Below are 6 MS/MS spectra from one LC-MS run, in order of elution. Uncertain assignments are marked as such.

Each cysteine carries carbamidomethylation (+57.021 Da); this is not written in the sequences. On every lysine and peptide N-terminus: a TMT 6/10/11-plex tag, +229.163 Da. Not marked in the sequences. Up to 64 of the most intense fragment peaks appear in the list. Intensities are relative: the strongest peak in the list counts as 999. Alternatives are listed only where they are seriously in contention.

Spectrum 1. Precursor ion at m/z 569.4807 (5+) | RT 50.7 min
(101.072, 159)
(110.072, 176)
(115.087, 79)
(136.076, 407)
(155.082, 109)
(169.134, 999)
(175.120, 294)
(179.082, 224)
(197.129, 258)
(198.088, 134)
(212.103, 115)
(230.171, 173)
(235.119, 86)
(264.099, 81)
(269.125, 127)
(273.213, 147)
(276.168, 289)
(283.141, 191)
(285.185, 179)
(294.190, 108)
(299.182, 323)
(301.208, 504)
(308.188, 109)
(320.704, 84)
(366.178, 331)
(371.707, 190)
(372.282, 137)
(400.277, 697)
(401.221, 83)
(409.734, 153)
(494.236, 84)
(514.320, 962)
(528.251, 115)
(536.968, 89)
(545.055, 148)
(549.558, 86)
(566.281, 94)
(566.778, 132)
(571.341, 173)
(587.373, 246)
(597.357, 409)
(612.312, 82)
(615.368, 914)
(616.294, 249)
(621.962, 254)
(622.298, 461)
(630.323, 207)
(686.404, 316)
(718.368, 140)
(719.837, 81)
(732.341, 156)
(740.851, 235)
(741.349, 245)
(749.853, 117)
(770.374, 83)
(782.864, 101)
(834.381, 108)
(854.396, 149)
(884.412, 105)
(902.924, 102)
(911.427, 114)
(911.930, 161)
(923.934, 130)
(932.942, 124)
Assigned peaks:
- b3, 514.32
- b4, 615.37
- b2, 400.28
- b1, 301.21
- b4-H2O, 597.36
- b5, 686.40
- y1, 175.12
- y2, 276.17
- a4, 587.37
- y12-H3PO4++ M+1, 741.35
- y12-H3PO4++, 740.85
- int(PGQ), 283.14
- immonium H, 110.07
- tag ion, 230.17
- immonium Q, 101.07
- y6++, 409.73
- a1, 273.21
- a2, 372.28
- y9-H3PO4++, 566.28
- y6-NH3++, 401.22
Top hit: AVNTAPVPGQTPHDES[+79.9663]DRRTETR
Confidence: fair, 70%
Alternatives: AVNTAPVPGQT[+79.9663]PHDESDRRTETR (speculative, 15%); anything else (speculative, 15%)
The peaks do not settle the modification site.
From protein: Synaptotagmin-7 (Syt7, Q9R0N7); Protein's organism: Mus musculus; Neutral mass: 2842.367 Da

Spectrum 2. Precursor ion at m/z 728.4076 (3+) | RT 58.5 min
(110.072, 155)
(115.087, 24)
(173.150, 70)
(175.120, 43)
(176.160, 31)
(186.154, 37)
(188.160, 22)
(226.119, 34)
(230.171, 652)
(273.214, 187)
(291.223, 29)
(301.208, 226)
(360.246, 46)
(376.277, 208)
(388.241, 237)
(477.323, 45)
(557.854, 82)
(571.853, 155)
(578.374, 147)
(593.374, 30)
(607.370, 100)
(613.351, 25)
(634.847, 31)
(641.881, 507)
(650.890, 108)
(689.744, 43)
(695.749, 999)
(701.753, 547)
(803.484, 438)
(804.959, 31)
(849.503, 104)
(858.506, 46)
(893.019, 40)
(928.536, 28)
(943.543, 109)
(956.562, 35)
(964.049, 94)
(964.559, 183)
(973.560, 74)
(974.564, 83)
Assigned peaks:
- parent-H3PO4+++, 695.75
- tag ion, 230.17
- b9-H3PO4++, 641.88
- y5, 803.48
- b2, 388.24
- b1, 301.21
- y1, 376.28
- a1, 273.21
- b7++, 571.85
- y3, 578.37
- y7-H3PO4, 943.54
- y12-H3PO4++, 849.50
- b8++, 607.37
- a2, 360.25
- y2, 477.32
- y13-H3PO4++, 893.02
- int(PQ), 226.12
- b12-H3PO4++, 804.96
- b4, 613.35
Top hit: ASPQATKAS[+79.9663]PQTTK
Confidence: firm, 99%
Modifications: phosphorylation on S9; Elemental formula: C83[13C]12H163N21[15N]3O31P; From protein: Protein bassoon (Bsn, O88737); Protein's organism: Mus musculus; Neutral mass: 2182.201 Da; Residues whose order the peaks leave open: P3-Q4, A5-K7, P10-Q11

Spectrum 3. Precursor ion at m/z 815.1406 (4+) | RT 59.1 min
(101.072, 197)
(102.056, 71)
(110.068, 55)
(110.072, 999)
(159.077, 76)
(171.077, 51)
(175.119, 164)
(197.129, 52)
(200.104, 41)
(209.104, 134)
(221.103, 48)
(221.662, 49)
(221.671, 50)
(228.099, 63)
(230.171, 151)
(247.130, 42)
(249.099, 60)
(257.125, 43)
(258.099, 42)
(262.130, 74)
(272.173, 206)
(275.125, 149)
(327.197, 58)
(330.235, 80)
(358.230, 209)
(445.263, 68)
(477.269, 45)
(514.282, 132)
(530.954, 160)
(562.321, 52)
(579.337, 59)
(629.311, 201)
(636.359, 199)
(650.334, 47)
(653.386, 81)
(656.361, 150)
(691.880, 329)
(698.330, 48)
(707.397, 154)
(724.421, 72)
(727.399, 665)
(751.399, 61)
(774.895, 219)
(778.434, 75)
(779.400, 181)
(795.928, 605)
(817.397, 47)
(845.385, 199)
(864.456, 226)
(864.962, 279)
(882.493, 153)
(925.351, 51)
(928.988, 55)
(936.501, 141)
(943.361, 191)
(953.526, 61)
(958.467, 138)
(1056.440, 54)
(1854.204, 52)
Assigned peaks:
- immonium H, 110.07
- y16++, 727.40
- y17++, 795.93
- y15++, 691.88
- y18++ M+1, 864.96
- y18++, 864.46
- b1, 358.23
- y2, 272.17
- b4-H3PO4, 629.31
- y6-NH3, 636.36
- b22+++, 845.39
- immonium Q, 101.07
- b6, 943.36
- y1, 175.12
- y17+++, 530.95
- y7-NH3, 707.40
- y9, 882.49
- tag ion, 230.17
- y14++, 656.36
- int(HH), 275.13
- y10-NH3, 936.50
- b7-H3PO4, 958.47
- int(HA), 209.10
- b3-H3PO4, 514.28
- y6, 653.39
- a1, 330.24
- int(AS), 159.08
- y8-NH3, 778.43
- y7, 724.42
- immonium E, 102.06
- b2, 445.26
- y10, 953.53
- y5-NH3, 579.34
- y6++, 327.20
- b7, 1056.44
- y12++, 562.32
- b6-H2O, 925.35
- y10++, 477.27
- int(QQ), 257.13
- int(HH-CO), 247.13
- int(AQ), 200.10
Top hit: QSS[+79.9663]DSELM[+15.9949]AQQHHAASTGLASAAGPARPR
Confidence: good, 95%
Modifications: phosphorylation on S3 and oxidation on M8; Elemental formula: C127[13C]4H215N43[15N]O49PS; From protein: SH3 and multiple ankyrin repeat domains protein 3 (Shank3, Q4ACU6); Protein's organism: Mus musculus; Neutral mass: 3256.533 Da; Residues whose order the peaks leave open: S3-E6, M8-Q11, S16-T17, G18-L19, S21-A22, G24-R27

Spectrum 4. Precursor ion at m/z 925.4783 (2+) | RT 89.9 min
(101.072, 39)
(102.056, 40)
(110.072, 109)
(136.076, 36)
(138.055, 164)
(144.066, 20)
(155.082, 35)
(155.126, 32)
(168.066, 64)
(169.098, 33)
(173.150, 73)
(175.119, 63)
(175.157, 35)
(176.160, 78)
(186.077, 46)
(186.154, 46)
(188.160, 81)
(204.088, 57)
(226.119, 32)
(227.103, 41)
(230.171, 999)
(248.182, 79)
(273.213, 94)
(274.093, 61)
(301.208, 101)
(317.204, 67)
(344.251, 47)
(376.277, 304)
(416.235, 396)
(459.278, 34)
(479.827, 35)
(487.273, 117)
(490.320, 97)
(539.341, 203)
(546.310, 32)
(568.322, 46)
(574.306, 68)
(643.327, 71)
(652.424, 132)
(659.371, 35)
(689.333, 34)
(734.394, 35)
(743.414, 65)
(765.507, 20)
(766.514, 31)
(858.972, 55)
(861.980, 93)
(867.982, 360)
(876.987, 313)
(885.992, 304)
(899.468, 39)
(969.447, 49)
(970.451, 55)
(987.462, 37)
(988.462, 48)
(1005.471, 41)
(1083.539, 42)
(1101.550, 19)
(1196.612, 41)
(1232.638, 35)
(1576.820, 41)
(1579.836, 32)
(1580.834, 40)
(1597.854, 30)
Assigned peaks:
- tag ion, 230.17
- b2, 416.24
- y1, 376.28
- y2, 539.34
- y3, 652.42
- b3, 487.27
- b1, 301.21
- a1, 273.21
- b5-H3PO4, 643.33
- b4, 574.31
- immonium E, 102.06
- b8-H3PO4, 987.46
- immonium Y, 136.08
- a3, 459.28
- a4, 546.31
- y4, 765.51
Top hit: ADASS[+79.9663]TENILYK
Confidence: fair, 70%
Alternatives: ADASST[+79.9663]ENILYK (speculative, 25%)
The peaks do not settle the modification site.
From protein: Protein Shroom2 (Shroom2, A2ALU4); Protein's organism: Mus musculus; Neutral mass: 1848.942 Da

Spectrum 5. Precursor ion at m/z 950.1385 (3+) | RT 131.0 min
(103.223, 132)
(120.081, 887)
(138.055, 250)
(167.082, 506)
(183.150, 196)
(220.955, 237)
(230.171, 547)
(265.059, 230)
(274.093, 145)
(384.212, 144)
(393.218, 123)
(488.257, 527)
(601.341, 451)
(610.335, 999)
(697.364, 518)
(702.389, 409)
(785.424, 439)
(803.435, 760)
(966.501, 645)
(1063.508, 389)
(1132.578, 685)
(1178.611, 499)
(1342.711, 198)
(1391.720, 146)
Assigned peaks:
- y6, 610.34
- immonium F, 120.08
- b5, 803.44
- y12-H3PO4, 1132.58
- y10, 966.50
- tag ion, 230.17
- b2, 488.26
- y7, 697.36
- b8, 1178.61
- b3, 601.34
- b5-H2O, 785.42
- b4, 702.39
- int(PS[+79.9663]), 265.06
- y14-H3PO4, 1342.71
Top hit: EEITTFIDETPLPS[+79.9663]PTASPGPSPR
Confidence: good, 90%
Modifications: phosphorylation on S14; Elemental formula: C120[13C]4H196N28[15N]O45P; From protein: Probable G-protein coupled receptor 162 (Gpr162, Q3UN16); Protein's organism: Mus musculus; Neutral mass: 2847.394 Da; Residues whose order the peaks leave open: E1-E2, F6-D8, E9-S14, P15-A17, P19-R24

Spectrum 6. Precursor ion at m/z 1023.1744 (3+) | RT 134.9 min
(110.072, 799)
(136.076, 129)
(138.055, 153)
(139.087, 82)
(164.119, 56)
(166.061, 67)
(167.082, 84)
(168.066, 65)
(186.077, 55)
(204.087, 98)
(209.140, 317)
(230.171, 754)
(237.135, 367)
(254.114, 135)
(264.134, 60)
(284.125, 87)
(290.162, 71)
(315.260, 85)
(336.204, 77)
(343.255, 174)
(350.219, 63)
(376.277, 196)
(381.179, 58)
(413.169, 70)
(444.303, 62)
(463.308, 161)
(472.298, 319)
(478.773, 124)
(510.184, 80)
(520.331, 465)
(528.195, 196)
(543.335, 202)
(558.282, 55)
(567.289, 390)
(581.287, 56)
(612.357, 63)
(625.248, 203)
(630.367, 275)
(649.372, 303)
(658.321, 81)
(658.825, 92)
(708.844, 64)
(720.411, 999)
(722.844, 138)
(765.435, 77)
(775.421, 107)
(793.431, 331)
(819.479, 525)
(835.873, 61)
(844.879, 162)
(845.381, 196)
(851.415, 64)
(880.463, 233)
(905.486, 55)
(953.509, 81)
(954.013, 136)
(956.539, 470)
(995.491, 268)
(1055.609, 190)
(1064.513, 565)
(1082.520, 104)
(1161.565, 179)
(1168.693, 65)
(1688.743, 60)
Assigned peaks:
- y5, 720.41
- immonium H, 110.07
- tag ion, 230.17
- b8-H3PO4, 1064.51
- y6, 819.48
- y7, 956.54
- y3, 520.33
- int(VH), 237.14
- b5, 793.43
- b2, 472.30
- int(VH-CO), 209.14
- y4, 649.37
- b4, 630.37
- b7, 995.49
- b6, 880.46
- int(PPGEED), 625.25
- b3, 543.34
- y1, 376.28
- int(PGEED), 528.20
- y8, 1055.61
- b9-H3PO4, 1161.57
- b1, 343.26
- y2, 463.31
- y16++ M+1, 954.01
- immonium Y, 136.08
- y7++, 478.77
- b5-H2O, 775.42
- int(PGE), 284.13
- a1, 315.26
- y16++, 953.51
- a5, 765.44
- int(VHV), 336.20
- int(PGEE), 413.17
- y9, 1168.69
- int(LVH), 350.22
- b4-H2O, 612.36
- a2, 444.30
- b14-H3PO4, 1688.74
- int(PPGE), 381.18
Top hit: LEASYSDS[+79.9663]PPGEEDLLVHVAEGSK
Confidence: firm, 99%
Modifications: phosphorylation on S8; Elemental formula: C125[13C]8H210N29[15N]2O49P; From protein: Autophagy-related protein 9A (Atg9a, Q68FE2); Protein's organism: Mus musculus; Neutral mass: 3066.501 Da; Residues whose order the peaks leave open: P9-L15

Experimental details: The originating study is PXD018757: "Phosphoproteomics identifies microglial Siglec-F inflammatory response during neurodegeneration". Source organism: Mus musculus. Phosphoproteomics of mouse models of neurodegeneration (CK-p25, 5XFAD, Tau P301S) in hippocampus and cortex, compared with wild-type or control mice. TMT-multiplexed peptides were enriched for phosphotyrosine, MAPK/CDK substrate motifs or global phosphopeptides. Sample conditions: method: TMT labelled, phosphopeptide enrichment, LC-MS/MS. Protease: trypsin. Fragmentation type: HCD.